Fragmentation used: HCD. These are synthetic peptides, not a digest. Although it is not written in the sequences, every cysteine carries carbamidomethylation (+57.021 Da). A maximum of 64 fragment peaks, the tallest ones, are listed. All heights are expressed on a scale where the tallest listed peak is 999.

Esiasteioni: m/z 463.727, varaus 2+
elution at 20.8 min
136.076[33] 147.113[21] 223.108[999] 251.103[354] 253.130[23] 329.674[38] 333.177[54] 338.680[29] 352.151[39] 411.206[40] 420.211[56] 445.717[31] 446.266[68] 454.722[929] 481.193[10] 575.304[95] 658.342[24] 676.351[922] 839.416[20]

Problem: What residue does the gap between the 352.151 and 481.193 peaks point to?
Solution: The residue matching the gap of 129.042 is glutamate (E), residue mass 129.043.

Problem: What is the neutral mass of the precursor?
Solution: By the relation M = (m/z − 1.00728) × 2, M is 925.439 Da.

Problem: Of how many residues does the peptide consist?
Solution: The peptide is 8 residues long.

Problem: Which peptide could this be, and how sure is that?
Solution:
* SYTELGEK (confidence 0.99)

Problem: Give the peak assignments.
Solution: 223.11 a2; 454.72 prec-H2O^2; 676.35 y6; 251.10 b2; 575.30 y5; 446.27 y4; 420.21 y7^2; 333.18 y3; 411.21 y7-H2O^2; 352.15 b3; 329.67 y6-H2O^2; 136.08 imm Y; 338.68 y6^2; 658.34 y6-H2O; 147.11 y1; 839.42 y7; 481.19 b4

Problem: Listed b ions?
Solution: b2, b3 and b4.